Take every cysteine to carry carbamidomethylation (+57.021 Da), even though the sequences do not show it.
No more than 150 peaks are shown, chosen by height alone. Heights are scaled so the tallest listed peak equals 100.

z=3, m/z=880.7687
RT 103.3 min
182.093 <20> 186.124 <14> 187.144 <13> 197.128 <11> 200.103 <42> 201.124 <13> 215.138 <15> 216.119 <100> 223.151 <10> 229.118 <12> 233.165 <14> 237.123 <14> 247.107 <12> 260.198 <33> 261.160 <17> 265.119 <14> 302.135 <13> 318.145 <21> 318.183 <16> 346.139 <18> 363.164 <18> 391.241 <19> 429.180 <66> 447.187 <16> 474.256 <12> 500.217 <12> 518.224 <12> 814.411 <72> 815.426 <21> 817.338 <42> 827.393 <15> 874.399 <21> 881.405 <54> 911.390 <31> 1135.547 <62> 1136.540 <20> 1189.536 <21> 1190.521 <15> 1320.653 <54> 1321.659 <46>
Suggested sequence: QAYTAELDLSDIGKGTYPYYMLK, very likely, 90%
Modifications: none
Theoretical neutral mass: 2639.2829 Da
Precursor error: +0.5 ppm
Intensity explained: 53%
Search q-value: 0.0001
Taxon: Streptococcus mutans
Measured neutral mass: 2639.284 Da
Fragment ions:
814.411: y6
1135.547: y9
1320.653: b12
1321.659: b12 M+1
200.103: b2
260.198: y2
1189.536: b11-H2O
874.399: b8-H2O
182.093: b2-H2O
391.241: y3
346.139: b3-NH3
363.164: b3
447.187: b4-NH3
1190.521: b11-NH3
265.119: internal YT
237.123: internal YT-CO
186.124: internal GK
302.135: internal TAE
201.124: internal LS
229.118: internal LD
518.224: b5-NH3
247.107: internal YT-H2O

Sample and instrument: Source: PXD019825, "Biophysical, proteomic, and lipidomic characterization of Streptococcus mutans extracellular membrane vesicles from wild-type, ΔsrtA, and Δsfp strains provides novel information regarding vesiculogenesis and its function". Species sampled: Streptococcus mutans serotype C. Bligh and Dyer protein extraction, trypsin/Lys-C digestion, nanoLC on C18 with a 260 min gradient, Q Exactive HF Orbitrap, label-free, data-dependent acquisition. Sample conditions: material: cytoplasmic membrane; medium: Terleckyj defined medium; genotype: srtA deletion. Protease for the digest: trypsin. The measurements were made on Q Exactive HF.